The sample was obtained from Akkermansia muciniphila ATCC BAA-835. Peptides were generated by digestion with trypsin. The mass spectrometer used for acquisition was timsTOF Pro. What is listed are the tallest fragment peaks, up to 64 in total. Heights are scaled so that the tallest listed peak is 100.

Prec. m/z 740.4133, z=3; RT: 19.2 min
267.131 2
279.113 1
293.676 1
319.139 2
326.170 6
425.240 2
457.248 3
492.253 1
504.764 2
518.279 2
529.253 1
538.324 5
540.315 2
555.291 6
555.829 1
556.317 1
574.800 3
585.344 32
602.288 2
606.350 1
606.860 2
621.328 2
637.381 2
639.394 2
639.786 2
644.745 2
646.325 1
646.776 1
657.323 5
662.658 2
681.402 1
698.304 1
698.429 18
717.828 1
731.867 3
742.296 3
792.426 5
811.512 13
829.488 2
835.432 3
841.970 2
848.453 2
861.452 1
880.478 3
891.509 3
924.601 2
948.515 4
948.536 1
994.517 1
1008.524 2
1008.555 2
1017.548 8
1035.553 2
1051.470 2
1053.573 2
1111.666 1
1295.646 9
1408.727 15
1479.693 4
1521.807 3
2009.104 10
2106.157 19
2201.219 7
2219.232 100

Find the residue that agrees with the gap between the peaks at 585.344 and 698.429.
Measured gap 113.085 versus residue mass 113.084: a match to leucine or isoleucine (L/I).

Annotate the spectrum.
326.170 (internal PLD), 425.240 (internal PLDV), 538.324 (b5), 555.829 (y10²⁺), 585.344 (y5), 606.350 (y11²⁺), 637.381 (b6), 681.402 (y6-NH3), 698.429 (y6), 811.512 (y7), 880.478 (b8), 924.601 (y8), 948.515 (y17²⁺), 1008.524 (b9), 1053.573 (y19²⁺), 1295.646 (b12), 1408.727 (b13), 1521.807 (b14), 2009.104 (y18), 2106.157 (y19), 2219.232 (prec)

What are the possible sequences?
{"IPLDVVNEQTGEIIIPANRK": "firm"}

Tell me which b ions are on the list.
b5, b6, b8, b9, b12, b13 and b14.

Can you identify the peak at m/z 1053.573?
The annotation at m/z 1053.573 is y19²⁺, which stands for the last 19 residues (PLDVVNEQTGEIIIPANRK), charge 2+.